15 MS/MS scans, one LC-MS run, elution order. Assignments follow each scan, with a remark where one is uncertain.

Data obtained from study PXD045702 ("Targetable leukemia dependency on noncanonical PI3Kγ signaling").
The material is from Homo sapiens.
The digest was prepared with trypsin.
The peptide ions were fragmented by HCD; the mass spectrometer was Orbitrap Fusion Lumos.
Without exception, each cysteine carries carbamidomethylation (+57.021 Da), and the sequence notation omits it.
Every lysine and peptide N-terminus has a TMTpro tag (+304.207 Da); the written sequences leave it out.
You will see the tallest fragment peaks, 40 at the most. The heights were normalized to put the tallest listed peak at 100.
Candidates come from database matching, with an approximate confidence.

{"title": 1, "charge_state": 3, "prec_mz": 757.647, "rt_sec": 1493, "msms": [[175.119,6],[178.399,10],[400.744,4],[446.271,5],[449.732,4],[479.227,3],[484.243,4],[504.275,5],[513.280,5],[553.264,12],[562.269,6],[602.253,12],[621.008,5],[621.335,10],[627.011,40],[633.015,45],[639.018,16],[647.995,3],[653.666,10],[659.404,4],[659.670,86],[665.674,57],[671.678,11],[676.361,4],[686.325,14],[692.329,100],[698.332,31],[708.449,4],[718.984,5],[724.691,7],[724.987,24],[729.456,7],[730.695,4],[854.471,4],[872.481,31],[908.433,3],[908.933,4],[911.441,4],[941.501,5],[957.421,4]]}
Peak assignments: 175.119 [y1+], 446.271 [y4+], 676.361 [y6+], 872.481 [y8+], 449.732 [b5++], 854.471 [y8-H2O+], 941.501 [y9-H3PO4+], 400.744 [b5-H3PO4++], 484.243 [b6-H3PO4++], 724.987 [p-H3PO4+++]
Possible identities:
- GGRS[Phospho]RS[Phospho]S[Phospho]S[Phospho]PVTELASR	80%
Observed mass: 2269.919 Da

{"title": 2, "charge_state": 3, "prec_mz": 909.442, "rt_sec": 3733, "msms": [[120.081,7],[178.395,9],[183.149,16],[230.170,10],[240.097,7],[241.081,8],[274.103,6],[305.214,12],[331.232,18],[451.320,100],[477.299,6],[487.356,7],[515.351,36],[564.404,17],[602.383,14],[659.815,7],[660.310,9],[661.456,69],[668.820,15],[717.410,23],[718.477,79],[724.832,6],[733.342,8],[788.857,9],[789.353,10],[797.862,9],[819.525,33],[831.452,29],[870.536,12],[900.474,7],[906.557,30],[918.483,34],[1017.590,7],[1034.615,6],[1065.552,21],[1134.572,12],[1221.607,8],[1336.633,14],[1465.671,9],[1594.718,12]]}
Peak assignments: 451.320 [y1+], 564.404 [y2+], 661.456 [y3+], 331.232 [y3++], 718.477 [y4+], 819.525 [y5+], 906.557 [y6+], 1034.615 [y7+], 515.351 [b2+], 602.383 [b3+], 717.410 [b4+], 831.452 [b5+], 918.483 [b6+], 1065.552 [b7+], 1017.590 [y7-NH3+], 900.474 [b6-H2O+], 1134.572 [b8-H3PO4+], 1221.607 [b9-H3PO4+], 1336.633 [b10-H3PO4+], 1465.671 [b11-H3PO4+], 1594.718 [b12-H3PO4+], 487.356 [a2+], 120.081 [Imm-F], 305.214 [whole tag]
Possible identities:
- PISDNSFS[Phospho]SDEEQSTGPIK	55%
- PISDNSFSS[Phospho]DEEQSTGPIK	45%
Observed mass: 2725.304 Da

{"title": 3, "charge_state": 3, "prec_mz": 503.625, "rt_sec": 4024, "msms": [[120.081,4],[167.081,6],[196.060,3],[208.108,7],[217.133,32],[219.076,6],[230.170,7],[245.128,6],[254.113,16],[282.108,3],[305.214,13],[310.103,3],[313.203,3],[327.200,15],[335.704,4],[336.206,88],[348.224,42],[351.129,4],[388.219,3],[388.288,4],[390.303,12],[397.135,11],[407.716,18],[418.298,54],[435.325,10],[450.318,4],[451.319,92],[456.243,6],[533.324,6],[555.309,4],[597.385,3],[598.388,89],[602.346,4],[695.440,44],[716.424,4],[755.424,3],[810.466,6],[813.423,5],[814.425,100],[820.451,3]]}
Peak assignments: 451.319 [y1+], 598.388 [y2+], 695.440 [y3+], 348.224 [y3++], 810.466 [y4+], 418.298 [b1+], 533.324 [b2+], 602.346 [b3+], 814.425 [b5+], 390.303 [a1+], 167.081 [internal S[Dehydrated]P], 217.133 [internal PF-CO], 245.128 [internal PF], 282.108 [internal DS[Dehydrated]P], 397.135 [internal DS[Dehydrated]PD], 120.081 [Imm-F], 305.214 [whole tag]
Possible identities:
- LDS[Dehydrated]PDPFK	90%
Observed mass: 1507.853 Da

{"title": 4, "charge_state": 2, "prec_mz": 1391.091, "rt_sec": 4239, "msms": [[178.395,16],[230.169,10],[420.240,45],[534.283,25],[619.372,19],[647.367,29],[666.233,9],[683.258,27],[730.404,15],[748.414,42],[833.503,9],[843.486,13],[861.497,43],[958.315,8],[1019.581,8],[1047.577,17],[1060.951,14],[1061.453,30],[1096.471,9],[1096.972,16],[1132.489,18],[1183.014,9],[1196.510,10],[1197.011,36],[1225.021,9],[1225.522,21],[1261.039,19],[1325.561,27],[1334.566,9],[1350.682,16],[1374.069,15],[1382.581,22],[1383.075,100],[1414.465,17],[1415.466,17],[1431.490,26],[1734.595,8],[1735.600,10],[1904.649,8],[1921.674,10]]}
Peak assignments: 683.258 [y7+], 958.315 [y9+], 1431.490 [y14+], 1734.595 [y17+], 420.240 [b1+], 534.283 [b2+], 647.367 [b3+], 748.414 [b4+], 861.497 [b5+], 1047.577 [b6+], 1350.682 [b9+], 666.233 [y7-NH3+], 1414.465 [y14-NH3+], 730.404 [b4-H2O+], 843.486 [b5-H2O+], 619.372 [a3+], 833.503 [a5+], 1019.581 [a6+], 1382.581 [p-NH3++], 1415.466 [y14-NH3+ 13C], 1735.600 [y17+ 13C]
Possible identities:
- DNLTLWTSDSAGEECDAAEGAEN with a sodium ion in place of a proton (+21.982 Da); the site is not settled	40%
Observed mass: 2780.167 Da

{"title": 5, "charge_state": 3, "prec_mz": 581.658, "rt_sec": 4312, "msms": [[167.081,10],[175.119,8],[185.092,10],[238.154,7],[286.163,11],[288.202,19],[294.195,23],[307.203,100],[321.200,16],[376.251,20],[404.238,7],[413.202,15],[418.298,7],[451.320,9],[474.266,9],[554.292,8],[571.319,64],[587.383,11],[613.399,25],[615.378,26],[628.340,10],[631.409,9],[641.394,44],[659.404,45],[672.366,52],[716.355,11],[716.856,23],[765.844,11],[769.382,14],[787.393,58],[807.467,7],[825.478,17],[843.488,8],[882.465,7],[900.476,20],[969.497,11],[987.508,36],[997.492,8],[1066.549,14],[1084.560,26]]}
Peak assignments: 175.119 [y1+], 288.202 [y2+], 474.266 [y4+], 571.319 [y5+], 286.163 [y5++], 672.366 [y6+], 787.393 [y7+], 900.476 [y8+], 987.508 [y9+], 1084.560 [y10+], 376.251 [b1+], 659.404 [b4+], 843.488 [b6+], 554.292 [y5-NH3+], 769.382 [y7-H2O+], 882.465 [y8-H2O+], 969.497 [y9-H2O+], 1066.549 [y10-H2O+], 641.394 [b4-H2O+], 825.478 [b6-H2O+], 631.409 [a4+], 167.081 [internal PS-H2O], 185.092 [internal PS], 413.202 [internal PSLD]
Possible identities:
- ATS[Dehydrated]LPSLDTPGELR	65%
- AT[Dehydrated]SLPSLDTPGELR	25%
Observed mass: 1741.952 Da

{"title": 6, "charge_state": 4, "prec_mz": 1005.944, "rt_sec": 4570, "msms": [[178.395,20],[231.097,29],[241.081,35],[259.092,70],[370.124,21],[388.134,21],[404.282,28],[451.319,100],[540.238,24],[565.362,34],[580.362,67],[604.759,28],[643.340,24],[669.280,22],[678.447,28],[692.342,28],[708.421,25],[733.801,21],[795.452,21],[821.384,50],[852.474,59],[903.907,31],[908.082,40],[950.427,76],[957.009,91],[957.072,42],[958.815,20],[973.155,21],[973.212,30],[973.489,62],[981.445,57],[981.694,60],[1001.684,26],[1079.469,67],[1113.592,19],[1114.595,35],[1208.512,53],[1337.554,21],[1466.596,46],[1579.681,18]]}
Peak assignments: 451.319 [y1+], 580.362 [y2+], 708.421 [y3+], 795.452 [y4+], 852.474 [y5+], 692.342 [b3+], 821.384 [b4+], 950.427 [b5+], 1079.469 [b6+], 1208.512 [b7+], 1337.554 [b8+], 1466.596 [b9+], 1579.681 [b10+], 231.097 [internal TE], 241.081 [internal EE-H2O], 259.092 [internal EE], 370.124 [internal EEE-H2O], 388.134 [internal EEE]
Possible identities:
- EEEEEEEEEINIYAVTEEES[Phospho]DEEGSQEK at M+1	60%
- EEEEEEEEEINIYAVT[Phospho]EEESDEEGSQEK at M+1	25%
Observed mass: 4019.747 Da (M+1 peak)

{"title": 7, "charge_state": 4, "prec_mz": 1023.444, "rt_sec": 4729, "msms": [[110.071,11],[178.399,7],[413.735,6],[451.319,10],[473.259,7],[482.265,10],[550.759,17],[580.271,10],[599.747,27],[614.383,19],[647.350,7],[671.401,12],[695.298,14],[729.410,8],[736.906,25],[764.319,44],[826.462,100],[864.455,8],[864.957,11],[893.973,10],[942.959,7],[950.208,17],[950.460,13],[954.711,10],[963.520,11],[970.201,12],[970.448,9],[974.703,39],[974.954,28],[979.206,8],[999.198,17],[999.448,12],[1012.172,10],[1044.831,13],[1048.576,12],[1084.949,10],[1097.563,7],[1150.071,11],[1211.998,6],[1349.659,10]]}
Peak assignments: 451.319 [y1+], 614.383 [y2+], 729.410 [y3+], 826.462 [y4+], 413.735 [y4++], 963.520 [y5+], 482.265 [y5++], 736.906 [y10++], 580.271 [b2+], 695.298 [b3+], 473.259 [y5-H2O++], 864.455 [y12-H3PO4++], 764.319 [b4-H3PO4+], 599.747 [b7-H3PO4++], 647.350 [internal PGLELH], 110.071 [Imm-H], 864.957 [y12-H3PO4++ 13C]
Possible identities:
- CDDS[Phospho]PRT[Phospho]PSNTPSAEADWS[Phospho]PGLELHPDYK	65%
- CDDS[Phospho]PRTPSNT[Phospho]PSAEADWS[Phospho]PGLELHPDYK	5%
Observed mass: 4089.747 Da

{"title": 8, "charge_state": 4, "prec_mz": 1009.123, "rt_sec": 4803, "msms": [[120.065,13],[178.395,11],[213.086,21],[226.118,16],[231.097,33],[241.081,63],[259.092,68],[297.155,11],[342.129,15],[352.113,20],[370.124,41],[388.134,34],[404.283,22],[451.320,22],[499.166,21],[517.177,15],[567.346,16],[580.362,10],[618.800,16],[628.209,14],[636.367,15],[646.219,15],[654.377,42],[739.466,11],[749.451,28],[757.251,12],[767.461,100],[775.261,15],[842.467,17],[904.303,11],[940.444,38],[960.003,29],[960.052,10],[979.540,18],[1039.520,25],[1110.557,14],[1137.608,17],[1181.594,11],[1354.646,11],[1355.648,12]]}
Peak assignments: 120.065 [y1+], 404.283 [b1+], 567.346 [b2+], 654.377 [b3+], 767.461 [b4+], 979.540 [b6+], 1137.608 [b8+], 231.097 [y2-H2O+], 636.367 [b3-H2O+], 749.451 [b4-H2O+], 739.466 [a4+], 370.124 [internal EEE-H2O], 388.134 [internal EEE], 517.177 [internal EEEE]
Possible identities:
- VYSLPDGTFS[Phospho]S[Phospho]DEDEEEEEEEEEEEEEEET at M+1	50%
Observed mass: 4032.463 Da (M+1 peak)

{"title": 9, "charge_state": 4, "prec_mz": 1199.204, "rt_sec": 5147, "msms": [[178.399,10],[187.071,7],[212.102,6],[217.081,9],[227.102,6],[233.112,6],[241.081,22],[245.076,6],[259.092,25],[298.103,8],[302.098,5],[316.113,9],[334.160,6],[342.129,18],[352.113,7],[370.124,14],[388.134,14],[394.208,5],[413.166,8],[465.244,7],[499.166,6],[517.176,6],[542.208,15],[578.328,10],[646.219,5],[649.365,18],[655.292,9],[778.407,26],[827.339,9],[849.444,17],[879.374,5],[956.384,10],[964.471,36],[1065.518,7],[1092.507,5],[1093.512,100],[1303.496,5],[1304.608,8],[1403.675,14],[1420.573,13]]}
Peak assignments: 233.112 [y2+], 334.160 [y3+], 465.244 [b1+], 578.328 [b2+], 649.365 [b3+], 778.407 [b4+], 849.444 [b5+], 964.471 [b6+], 1093.512 [b7+], 1304.608 [b9+], 1403.675 [b10+], 1065.518 [a7+], 187.071 [internal AD], 212.102 [internal PN], 217.081 [internal TD], 227.102 [internal EP], 241.081 [internal EE-H2O], 245.076 [internal DE], 259.092 [internal EE], 298.103 [internal EAD-H2O], 302.098 [internal GDE], 316.113 [internal EAD], 342.129 [internal DEP], 370.124 [internal EEE-H2O], 388.134 [internal EEE], 413.166 [internal ADEP], 517.176 [internal EEEE], 542.208 [internal PEDAE], 655.292 [internal PEDAEL]
Possible identities:
- CLAEADEPNVT[Phospho]S[Phospho]EEEEEEEEEEEGEPEDAELGDEM[Oxidation]TDV at M+1	70%
- CLAEADEPNVTS[Phospho]EEEEEEEEEEEGEPEDAELGDEM[Oxidation]T[Phospho]DV at M+1	15%
Observed mass: 4792.787 Da (M+1 peak)

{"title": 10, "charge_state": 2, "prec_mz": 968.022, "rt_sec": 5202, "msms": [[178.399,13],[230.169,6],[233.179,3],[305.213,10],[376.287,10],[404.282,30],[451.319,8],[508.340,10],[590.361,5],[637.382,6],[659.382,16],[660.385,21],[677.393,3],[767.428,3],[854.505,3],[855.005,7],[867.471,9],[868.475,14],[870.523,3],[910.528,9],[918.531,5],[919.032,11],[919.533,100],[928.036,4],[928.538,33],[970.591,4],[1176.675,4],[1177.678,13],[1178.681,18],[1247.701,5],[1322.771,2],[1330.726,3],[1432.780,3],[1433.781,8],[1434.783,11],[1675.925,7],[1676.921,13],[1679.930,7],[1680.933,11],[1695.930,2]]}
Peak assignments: 451.319 [y1+], 508.340 [y2+], 637.382 [y3+], 867.471 [y5+], 1176.675 [y8+], 404.282 [b1+], 590.361 [b2+], 659.382 [b3-H3PO4+], 376.287 [a1+], 305.213 [whole tag], 660.385 [b3-H3PO4+ 13C], 868.475 [y5+ 13C], 1177.678 [y8+ 13C], 1178.681 [y8+ 13C2]
Possible identities:
- VWS[Phospho]PLVTEEGK at M+2	85%
Observed mass: 1934.029 Da (M+2 peak)

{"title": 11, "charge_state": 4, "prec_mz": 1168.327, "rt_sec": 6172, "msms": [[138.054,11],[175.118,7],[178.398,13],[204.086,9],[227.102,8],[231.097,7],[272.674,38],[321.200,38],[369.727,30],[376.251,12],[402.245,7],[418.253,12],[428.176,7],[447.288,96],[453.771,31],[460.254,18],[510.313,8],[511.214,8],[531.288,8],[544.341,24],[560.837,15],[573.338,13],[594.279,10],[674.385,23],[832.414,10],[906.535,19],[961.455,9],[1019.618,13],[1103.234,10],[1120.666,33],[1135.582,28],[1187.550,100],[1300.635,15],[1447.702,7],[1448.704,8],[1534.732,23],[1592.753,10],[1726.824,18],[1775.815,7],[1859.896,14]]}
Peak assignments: 175.118 [y1+], 402.245 [y4+], 531.288 [y5+], 832.414 [y8+], 961.455 [y9+], 1187.550 [y11+], 594.279 [y11++], 1300.635 [y12+], 1447.702 [y13+], 1534.732 [y14+], 1859.896 [y17+], 376.251 [b1+], 447.288 [b2+], 544.341 [b3+], 906.535 [b7+], 1019.618 [b8+], 1120.666 [b9+], 227.102 [internal PE], 231.097 [internal TE], 428.176 [internal PDSQ], 460.254 [internal PPPPA], 573.338 [internal PPPPAL], 1448.704 [y13+ 13C]
Possible identities:
- AAPPPPALTPDSQTVDSSCKT[Phospho]PEVSFLPEEATEEAGVR at M+1	30%
- AAPPPPALTPDS[Phospho]QTVDSSCKTPEVSFLPEEATEEAGVR at M+1	20%
- AAPPPPALTPDSQTVDS[Phospho]SCKTPEVSFLPEEATEEAGVR at M+1	15%
- AAPPPPALTPDSQTVDSS[Phospho]CKTPEVSFLPEEATEEAGVR at M+1	15%
Observed mass: 4669.279 Da (M+1 peak)

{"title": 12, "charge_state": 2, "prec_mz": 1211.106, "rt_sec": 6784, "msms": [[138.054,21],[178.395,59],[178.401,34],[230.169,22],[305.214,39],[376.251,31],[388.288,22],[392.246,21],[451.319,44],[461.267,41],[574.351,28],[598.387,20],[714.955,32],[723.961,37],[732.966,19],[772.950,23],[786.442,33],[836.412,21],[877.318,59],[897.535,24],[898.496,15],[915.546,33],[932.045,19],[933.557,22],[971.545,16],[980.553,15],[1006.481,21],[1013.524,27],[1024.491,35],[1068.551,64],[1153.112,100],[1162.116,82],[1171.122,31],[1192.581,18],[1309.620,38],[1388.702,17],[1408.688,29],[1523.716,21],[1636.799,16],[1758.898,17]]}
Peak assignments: 877.318 [y7+], 1309.620 [y8+], 1408.688 [y9+], 1523.716 [y10+], 1636.799 [y11+], 392.246 [b1+], 898.496 [b5+], 1013.524 [b6+], 772.950 [b8++], 1006.481 [y14-H2O++], 461.267 [b2-H3PO4+], 574.351 [b3-H3PO4+], 915.546 [b6-H3PO4+], 723.961 [b8-H3PO4++], 980.553 [b12-H3PO4++], 1162.116 [p-H3PO4++], 305.214 [whole tag]
Possible identities:
- SS[Phospho]ILLDVKPWDDETD	95%
Observed mass: 2420.197 Da
Specificity: one end was not made by the enzyme

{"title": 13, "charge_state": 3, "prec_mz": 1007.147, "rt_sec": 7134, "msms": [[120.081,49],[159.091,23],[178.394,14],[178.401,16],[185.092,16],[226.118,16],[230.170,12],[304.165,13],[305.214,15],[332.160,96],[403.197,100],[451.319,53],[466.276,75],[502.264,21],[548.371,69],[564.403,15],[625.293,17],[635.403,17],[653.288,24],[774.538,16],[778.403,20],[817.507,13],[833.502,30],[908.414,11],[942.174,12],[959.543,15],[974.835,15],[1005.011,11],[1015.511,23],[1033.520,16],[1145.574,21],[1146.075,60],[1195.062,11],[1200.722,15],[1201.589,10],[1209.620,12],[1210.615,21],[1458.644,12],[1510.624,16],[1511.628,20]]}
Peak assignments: 466.276 [y4+], 1209.620 [y10+], 908.414 [b5+], 1510.624 [b10+], 159.091 [Imm-W], 305.214 [whole tag], 1210.615 [y10+ 13C], 1511.628 [b10+ 13C]
Possible identities:
- EEETDENETEWLMEEIQLPPPR at M+1	60%
Observed mass: 3018.419 Da (M+1 peak)

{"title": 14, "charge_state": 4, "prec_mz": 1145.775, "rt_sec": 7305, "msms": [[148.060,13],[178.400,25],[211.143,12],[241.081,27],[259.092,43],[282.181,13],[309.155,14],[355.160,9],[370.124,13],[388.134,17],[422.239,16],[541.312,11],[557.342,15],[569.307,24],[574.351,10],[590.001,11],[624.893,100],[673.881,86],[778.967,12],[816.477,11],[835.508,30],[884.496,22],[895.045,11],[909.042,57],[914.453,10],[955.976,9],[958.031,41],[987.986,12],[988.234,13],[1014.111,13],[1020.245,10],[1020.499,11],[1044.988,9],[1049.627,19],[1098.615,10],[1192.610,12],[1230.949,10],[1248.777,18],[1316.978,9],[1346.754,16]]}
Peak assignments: 148.060 [y1+], 914.453 [b5+], 1346.754 [b6+], 673.881 [b6++], 884.496 [b10++], 958.031 [b11++], 1098.615 [b14++], 259.092 [y2-H2O+], 388.134 [y3-H2O+], 574.351 [b3-H3PO4+], 816.477 [b5-H3PO4+], 1248.777 [b6-H3PO4+], 624.893 [b6-H3PO4++], 778.967 [b9-H3PO4++], 835.508 [b10-H3PO4++], 909.042 [b11-H3PO4++], 1014.111 [b13-H3PO4++], 1049.627 [b14-H3PO4++], 211.143 [internal PL], 282.181 [internal PLA], 309.155 [internal PPN], 355.160 [internal PQE], 422.239 [internal PPNL], 569.307 [internal PPNLF]
Possible identities:
- SIS[Phospho]EIKPPNLFPLAPQEITHCHDEDDDEEEEEE	55%
- S[Phospho]ISEIKPPNLFPLAPQEITHCHDEDDDEEEEEE	35%
Observed mass: 4579.071 Da

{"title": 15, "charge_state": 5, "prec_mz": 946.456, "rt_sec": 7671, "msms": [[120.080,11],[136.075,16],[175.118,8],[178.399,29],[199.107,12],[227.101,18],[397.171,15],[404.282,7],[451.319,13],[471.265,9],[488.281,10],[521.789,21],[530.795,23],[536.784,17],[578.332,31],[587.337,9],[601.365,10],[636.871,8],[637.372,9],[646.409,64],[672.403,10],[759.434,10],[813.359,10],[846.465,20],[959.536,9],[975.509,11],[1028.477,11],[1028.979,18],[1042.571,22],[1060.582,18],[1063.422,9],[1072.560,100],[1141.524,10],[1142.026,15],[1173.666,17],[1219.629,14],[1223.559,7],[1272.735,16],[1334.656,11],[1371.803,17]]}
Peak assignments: 175.118 [y1+], 488.281 [y4+], 601.365 [y5+], 672.403 [y6+], 759.434 [y7+], 846.465 [y8+], 975.509 [y9+], 1072.560 [y10+], 536.784 [y10++], 1219.629 [y11+], 1334.656 [y12+], 1028.477 [y19++], 1141.524 [y21++], 404.282 [b1+], 646.409 [b3+], 959.536 [b6+], 1060.582 [b7+], 1173.666 [b8+], 1272.735 [b9+], 1371.803 [b10+], 1042.571 [b7-H2O+], 199.107 [internal PT], 227.101 [internal EP], 120.080 [Imm-F], 136.075 [Imm-Y], 1028.979 [y19++ 13C], 1142.026 [y21++ 13C]
Possible identities:
- VLEPSETLVVSSET[Phospho]PTEVYPEPSTSTTM[Oxidation]DFPESSAIEALR at M+2	40%
- VLEPSETLVVSS[Phospho]ETPTEVYPEPSTSTTM[Oxidation]DFPESSAIEALR at M+2	25%
- VLEPSETLVVS[Phospho]SETPTEVYPEPSTSTTM[Oxidation]DFPESSAIEALR at M+2	10%
- VLEPSETLVVSSETPT[Phospho]EVYPEPSTSTTM[Oxidation]DFPESSAIEALR at M+2	10%
Observed mass: 4727.244 Da (M+2 peak)